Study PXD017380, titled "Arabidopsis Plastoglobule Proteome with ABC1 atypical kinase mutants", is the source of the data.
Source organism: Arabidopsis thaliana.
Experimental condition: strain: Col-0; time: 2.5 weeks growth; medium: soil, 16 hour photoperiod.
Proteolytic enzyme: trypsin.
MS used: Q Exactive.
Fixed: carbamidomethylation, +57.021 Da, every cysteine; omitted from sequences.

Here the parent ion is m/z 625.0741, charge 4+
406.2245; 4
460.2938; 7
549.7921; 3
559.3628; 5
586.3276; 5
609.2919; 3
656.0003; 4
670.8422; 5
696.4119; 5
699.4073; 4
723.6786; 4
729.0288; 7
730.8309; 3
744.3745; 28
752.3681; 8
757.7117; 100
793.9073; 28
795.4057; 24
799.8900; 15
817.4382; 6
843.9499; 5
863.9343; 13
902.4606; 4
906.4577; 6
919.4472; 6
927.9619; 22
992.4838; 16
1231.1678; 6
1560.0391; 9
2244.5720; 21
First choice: IISSIEQKEESRGNDDHVTAIR
Conf.: very high, 99%
PTMs: none
Molecular formula: C103H173N33O39
Mass error: +4.2 ppm
Backbone bonds with an ion: 11 of 21
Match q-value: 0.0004
Residues whose order the peaks leave open: S3-I5, S11-D15, T19-R22
Explained peaks:
406.2245; 4 <y7++>
460.2938; 7 <y4+>
549.7921; 3 <?>
559.3628; 5 <y5+>
586.3276; 5 <?>
609.2919; 3 <?>
656.0003; 4 <?>
670.8422; 5 <y12++>
696.4119; 5 <y6+>
699.4073; 4 <?>
723.6786; 4 <?>
729.0288; 7 <?>
730.8309; 3 <?>
744.3745; 28 <?>
752.3681; 8 <?>
757.7117; 100 <y20+++>
793.9073; 28 <?>
795.4057; 24 <y21+++>
799.8900; 15 <y14++>
817.4382; 6 <?>
843.9499; 5 <?>
863.9343; 13 <y15++>
902.4606; 4 <?>
906.4577; 6 <?>
919.4472; 6 <y16-NH3++>
927.9619; 22 <y16++>
992.4838; 16 <y17++>
1231.1678; 6 <?>
1560.0391; 9 <?>
2244.5720; 21 <?>